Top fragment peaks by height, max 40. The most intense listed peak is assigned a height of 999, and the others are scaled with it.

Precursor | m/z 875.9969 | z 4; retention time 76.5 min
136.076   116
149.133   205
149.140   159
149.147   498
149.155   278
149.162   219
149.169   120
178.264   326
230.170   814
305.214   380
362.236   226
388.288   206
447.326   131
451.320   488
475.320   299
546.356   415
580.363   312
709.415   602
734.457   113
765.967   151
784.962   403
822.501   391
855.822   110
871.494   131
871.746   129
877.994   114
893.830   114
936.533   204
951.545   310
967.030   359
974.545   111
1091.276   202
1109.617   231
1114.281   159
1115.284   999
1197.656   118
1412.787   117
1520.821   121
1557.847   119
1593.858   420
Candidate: [TMTpro]-GIAYIEFK[TMTpro]SEADAEK[TMTpro]NLEEK[TMTpro] 99%
Mods: a TMTpro tag on the N-terminus, a TMTpro tag on K8, a TMTpro tag on K15 and a TMTpro tag on K20; Elemental formula: C133[13C]28H258N28[15N]8O48; Calculated monoisotopic mass: 3499.9556 Da; Precursor error: +0.8 ppm; Share of listed intensity explained: 50%; Species: Mus musculus; Residues the ladder does not order: F7-K8, S9-E10, A11-D12, A13-K15, L17-E18
Assigned peaks: b4 = 709.42; y1 = 451.32; b3 = 546.36; y8²⁺ = 784.96; b5 = 822.50; cleaved tag = 305.21; b12²⁺ = 967.03; y2 = 580.36; b6 = 951.55; b2 = 475.32; b1 = 362.24; y5 = 936.53; b8²⁺ = 765.97; precursor-H2O⁴⁺ = 871.49; a2 = 447.33; precursor-NH3⁴⁺ = 871.75; imm(Y) = 136.08; y10²⁺ = 877.99; b16³⁺ = 893.83; b18³⁺ = 974.55; b15³⁺ = 855.82

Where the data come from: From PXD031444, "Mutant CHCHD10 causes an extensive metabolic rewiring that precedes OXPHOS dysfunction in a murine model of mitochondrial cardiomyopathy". Material from Mus musculus was analysed. Sample details: material: heart. Peptides were generated by digestion with trypsin. Spectra were acquired by HCD fragmentation; the instrument was Orbitrap Fusion Lumos.